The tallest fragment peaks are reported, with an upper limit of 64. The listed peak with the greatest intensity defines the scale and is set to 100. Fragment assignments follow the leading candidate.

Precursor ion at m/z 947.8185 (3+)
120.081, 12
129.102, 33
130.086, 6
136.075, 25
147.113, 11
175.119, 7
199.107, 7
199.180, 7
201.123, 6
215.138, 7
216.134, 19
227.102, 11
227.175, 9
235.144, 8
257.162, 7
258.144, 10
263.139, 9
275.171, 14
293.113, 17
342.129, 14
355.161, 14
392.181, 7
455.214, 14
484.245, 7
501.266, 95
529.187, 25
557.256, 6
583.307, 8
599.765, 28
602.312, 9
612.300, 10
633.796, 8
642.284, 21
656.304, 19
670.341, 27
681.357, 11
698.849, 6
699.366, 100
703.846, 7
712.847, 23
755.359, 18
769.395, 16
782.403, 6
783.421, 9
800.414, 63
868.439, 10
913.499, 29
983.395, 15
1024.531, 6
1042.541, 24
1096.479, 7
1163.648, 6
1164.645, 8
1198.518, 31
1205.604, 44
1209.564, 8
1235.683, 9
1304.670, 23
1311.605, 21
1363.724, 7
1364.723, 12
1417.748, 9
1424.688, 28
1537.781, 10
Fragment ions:
y1 +K 147.113
y2 +Q 275.171
y4 +PE 501.266
y5 +T 602.312
y6 +P 699.366
y7 +T 800.414
y8 +L 913.499
y9 +E 1042.541
y10 +Y 1205.604
y11 +V 1304.670
y12 +I 1417.748
b2 +SK 216.134
b5 +PED 557.256
b6 +L 670.341
b11 1198.518
b11(2+) 599.765
b12 +I 1311.605
b12(2+) 656.304
b13 +L 1424.688
b13(2+) 712.847
b14 +I 1537.781
b14(2+) 769.395
y1-H2O 129.102
y1-NH3 130.086
y2-H2O 257.162
y2-NH3 258.144
y6-H2O 681.357
y7-H2O 782.403
y9-H2O 1024.531
b2-NH3 199.107
b13-H2O(2+) 703.846
int. IL-CO 199.180
int. LT 215.138
int. PE 227.102
int. IL 227.175
int. VY-CO 235.144
int. VY 263.139
int. YE 293.113
int. PED 342.129
int. PEQ 355.161
int. VYE 392.181
int. PEDL 455.214
int. PSDND 529.187
immonium Y 136.075
Peptide: SKPEDLPSDNDILIVYELTPTPEQK [99%]
Mass error: +0.2 ppm; Explained intensity: 82%; Bonds covered: 16 of 24; Source protein: E3 SUMO-protein ligase RanBP2 (Ranbp2, Q9ERU9); Measured neutral mass: 2840.434 Da

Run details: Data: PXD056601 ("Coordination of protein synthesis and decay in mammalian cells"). The biological source of the sample is Mus musculus. Protease for the digest: trypsin. How were the spectra acquired? On Orbitrap Exploris 480, using HCD.